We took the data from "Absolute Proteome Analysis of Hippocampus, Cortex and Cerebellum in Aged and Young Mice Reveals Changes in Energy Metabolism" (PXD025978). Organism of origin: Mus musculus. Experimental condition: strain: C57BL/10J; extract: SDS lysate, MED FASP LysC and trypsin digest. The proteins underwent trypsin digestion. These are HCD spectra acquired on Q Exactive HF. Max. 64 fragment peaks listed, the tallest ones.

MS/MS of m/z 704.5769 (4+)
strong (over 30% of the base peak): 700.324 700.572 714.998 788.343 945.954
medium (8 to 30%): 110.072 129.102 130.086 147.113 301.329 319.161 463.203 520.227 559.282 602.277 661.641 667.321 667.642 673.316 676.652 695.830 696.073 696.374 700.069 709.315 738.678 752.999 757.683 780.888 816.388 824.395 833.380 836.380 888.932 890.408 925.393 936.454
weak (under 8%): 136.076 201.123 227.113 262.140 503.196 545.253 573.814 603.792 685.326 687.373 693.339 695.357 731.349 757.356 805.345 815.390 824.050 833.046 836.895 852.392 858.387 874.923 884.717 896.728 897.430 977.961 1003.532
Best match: SRSLDGAEFSRPASVSENHDAGPEGDK 99%
Modified residues: none; Formula: C115H179N37O46; Calculated mass: 2814.2805 Da; Protein: Band 4.1-like protein 1 (Epb41l1, Q9Z2H5); Position in protein: 428-454; Observed mass: 2814.278 Da; Stretches of unproven order: S1-D5, G6-E8, F9-R11, P12-S14, P23-E24
Interpreted peaks:
147.11	y1
262.14	y2
319.16	y3
545.25	y5
602.28	y6
673.32	y7
788.34	y8
925.39	y9
463.20	y9++
520.23	y10++
805.35	y16++
667.32	y19+++
753.00	y22+++
559.28	b5
816.39	b8
603.79	b11++
731.35	b14++
780.89	b15++
824.40	b16++
888.93	b17++
945.95	b18++
676.65	b19+++
715.00	b20+++
738.68	b21+++
757.68	b22+++
833.05	b24+++
890.41	b26+++
129.10	y1-H2O
130.09	y1-NH3
227.11	b2-NH3
815.39	b16-H2O++
700.07	precursor-H2O++++
700.32	precursor-NH3++++
201.12	internal SL
110.07	imm(H)
700.57	precursor-NH3++++ isotope